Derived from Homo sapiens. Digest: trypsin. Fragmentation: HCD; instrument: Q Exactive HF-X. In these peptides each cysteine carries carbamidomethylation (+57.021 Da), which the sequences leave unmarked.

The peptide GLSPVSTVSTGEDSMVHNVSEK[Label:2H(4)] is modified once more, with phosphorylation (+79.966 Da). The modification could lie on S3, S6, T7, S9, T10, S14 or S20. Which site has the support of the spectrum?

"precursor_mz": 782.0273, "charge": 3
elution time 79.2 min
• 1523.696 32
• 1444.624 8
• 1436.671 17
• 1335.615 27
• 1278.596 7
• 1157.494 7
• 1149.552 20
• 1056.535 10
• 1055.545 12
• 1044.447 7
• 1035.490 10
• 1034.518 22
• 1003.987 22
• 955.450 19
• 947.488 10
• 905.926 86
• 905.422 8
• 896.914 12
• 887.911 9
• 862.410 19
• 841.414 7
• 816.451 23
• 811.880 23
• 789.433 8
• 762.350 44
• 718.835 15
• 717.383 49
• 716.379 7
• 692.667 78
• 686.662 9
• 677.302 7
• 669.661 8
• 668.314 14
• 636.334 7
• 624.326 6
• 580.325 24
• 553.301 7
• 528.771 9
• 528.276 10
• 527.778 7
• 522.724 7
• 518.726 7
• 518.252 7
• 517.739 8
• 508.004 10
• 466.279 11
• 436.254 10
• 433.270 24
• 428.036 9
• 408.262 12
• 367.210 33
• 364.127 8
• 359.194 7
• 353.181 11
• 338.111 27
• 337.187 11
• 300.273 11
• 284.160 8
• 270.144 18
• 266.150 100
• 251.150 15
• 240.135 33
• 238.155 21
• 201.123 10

S3 accounts for b3+ at 338.111, y17++ at 905.926 and y19++ at 1003.987, which S6 cannot do. The observation of b3+ at 338.111, y17++ at 905.926 and y19++ at 1003.987 is consistent with S3 and inconsistent with T7. Evidence: y14++ at 762.350, y17++ at 905.926 and y14+ at 1523.696. Fits S3. Does not fit S9. The site is S3: GLS[Phospho]PVSTVSTGEDSMVHNVSEK[Label:2H(4)].

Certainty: 0.99
Assignments: y3+ at 367.210; y4+ at 466.279; y5+ at 580.325; y6+ at 717.383; y6++ at 359.194; y7+ at 816.451; y8+ at 947.488; y9+ at 1034.518; y10+ at 1149.552; y11+ at 1278.596; y12+ at 1335.615; y12++ at 668.314; y13+ at 1436.671; y13++ at 718.835; y14+ at 1523.696; y14++ at 762.350; y15++ at 811.880; y16++ at 862.410; y17++ at 905.926; y18++ at 955.450; y19++ at 1003.987; y19+++ at 669.661; b3+ at 338.111; y17-H2O++ at 896.914; b3-H3PO4+ at 240.135; b4-H3PO4+ at 337.187; b5-H3PO4+ at 436.254; internal TV at 201.123; internal PVS-H2O at 266.150; internal PVS at 284.160; internal S[Phospho]PV at 364.127